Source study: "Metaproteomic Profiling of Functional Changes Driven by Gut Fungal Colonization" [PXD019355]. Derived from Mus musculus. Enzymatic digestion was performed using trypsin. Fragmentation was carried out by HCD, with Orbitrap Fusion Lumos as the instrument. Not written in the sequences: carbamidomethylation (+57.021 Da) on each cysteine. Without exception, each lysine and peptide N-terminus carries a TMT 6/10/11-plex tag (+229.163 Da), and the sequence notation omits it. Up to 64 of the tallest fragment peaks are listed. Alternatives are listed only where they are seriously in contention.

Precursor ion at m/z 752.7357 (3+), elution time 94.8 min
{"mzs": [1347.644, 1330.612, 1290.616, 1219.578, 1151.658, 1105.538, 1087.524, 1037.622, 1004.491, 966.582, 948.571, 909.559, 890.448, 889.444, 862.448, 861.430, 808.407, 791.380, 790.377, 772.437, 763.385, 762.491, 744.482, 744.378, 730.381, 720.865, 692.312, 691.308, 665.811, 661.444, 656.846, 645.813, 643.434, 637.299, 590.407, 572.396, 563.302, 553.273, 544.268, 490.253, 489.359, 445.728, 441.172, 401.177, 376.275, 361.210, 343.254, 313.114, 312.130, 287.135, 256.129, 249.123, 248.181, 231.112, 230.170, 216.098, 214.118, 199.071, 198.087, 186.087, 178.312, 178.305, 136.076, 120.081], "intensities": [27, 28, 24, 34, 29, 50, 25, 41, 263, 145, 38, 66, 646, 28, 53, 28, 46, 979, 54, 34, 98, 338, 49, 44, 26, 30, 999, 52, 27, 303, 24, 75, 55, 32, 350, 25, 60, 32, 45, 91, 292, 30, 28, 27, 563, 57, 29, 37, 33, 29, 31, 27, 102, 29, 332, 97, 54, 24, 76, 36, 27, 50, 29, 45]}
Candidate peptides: {"MESDVVNTNAGFTATLK": 0.99}
Modified residues: only the fixed ones | Molecular formula: C92[13C]8H164N22[15N]2O32S | Mass error: -0.9 ppm | Intensity explained: 86% | Bond coverage: 15 of 16 | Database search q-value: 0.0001 | Organism: Mus musculus | Stretches of unproven order: S3-D4
Annotation: y1 = 376.28, y2 = 489.36, y3 = 590.41, y4 = 661.44, y5 = 762.49, y6 = 909.56, y7 = 966.58, y8 = 1037.62, y9 = 1151.66, b1 = 361.21, b2 = 490.25, b4 = 692.31, b5 = 791.38, b6 = 890.45, b7 = 1004.49, b8 = 1105.54, b9 = 1219.58, b10 = 1290.62, b11 = 1347.64, y3-H2O = 572.40, y4-H2O = 643.43, y5-H2O = 744.48, y7-H2O = 948.57, b8-H2O = 1087.52, b11-NH3 = 1330.61, a5 = 763.39, a6 = 862.45, NA internal = 186.09, NT-H2O internal = 198.09, VN internal = 214.12, NT internal = 216.10, FT-H2O internal = 231.11, FT internal = 249.12, TNA internal = 287.14, NTNA internal = 401.18, imm F = 120.08, whole tag = 230.17